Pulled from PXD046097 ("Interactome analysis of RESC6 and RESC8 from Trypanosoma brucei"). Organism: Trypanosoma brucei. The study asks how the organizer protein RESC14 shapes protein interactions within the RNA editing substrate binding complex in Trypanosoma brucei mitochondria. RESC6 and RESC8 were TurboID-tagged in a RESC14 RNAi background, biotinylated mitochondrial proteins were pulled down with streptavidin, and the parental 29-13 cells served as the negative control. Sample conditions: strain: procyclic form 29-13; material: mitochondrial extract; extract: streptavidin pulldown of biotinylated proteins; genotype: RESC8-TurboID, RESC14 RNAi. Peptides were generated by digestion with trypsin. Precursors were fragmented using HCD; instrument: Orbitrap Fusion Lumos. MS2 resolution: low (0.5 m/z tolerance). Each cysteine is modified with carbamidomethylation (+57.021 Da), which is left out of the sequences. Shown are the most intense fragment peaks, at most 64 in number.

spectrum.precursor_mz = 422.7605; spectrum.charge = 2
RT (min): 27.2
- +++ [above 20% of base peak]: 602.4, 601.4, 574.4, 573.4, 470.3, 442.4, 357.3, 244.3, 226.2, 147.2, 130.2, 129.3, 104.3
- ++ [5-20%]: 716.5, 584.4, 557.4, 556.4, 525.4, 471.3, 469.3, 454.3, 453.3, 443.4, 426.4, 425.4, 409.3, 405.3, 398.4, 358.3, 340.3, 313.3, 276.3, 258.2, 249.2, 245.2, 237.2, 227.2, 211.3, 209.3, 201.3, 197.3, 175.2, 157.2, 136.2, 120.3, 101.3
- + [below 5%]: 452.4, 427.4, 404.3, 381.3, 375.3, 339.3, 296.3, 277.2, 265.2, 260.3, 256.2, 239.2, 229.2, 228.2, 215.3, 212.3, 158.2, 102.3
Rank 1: KDLLEVK (prob. 98%)
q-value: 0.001
Stretches of unproven order: E5-V6
Annotation: 129.3 y1-18, 147.2 y1, 226.2 b2-18, 244.3 b2, 339.3 b3-18, 340.3 b3-17, 357.3 b3, 375.3 y3, 452.4 b4-18, 453.3 b4-17, 470.3 b4, 601.4 y5, 602.4 y5 iso1, 716.5 y6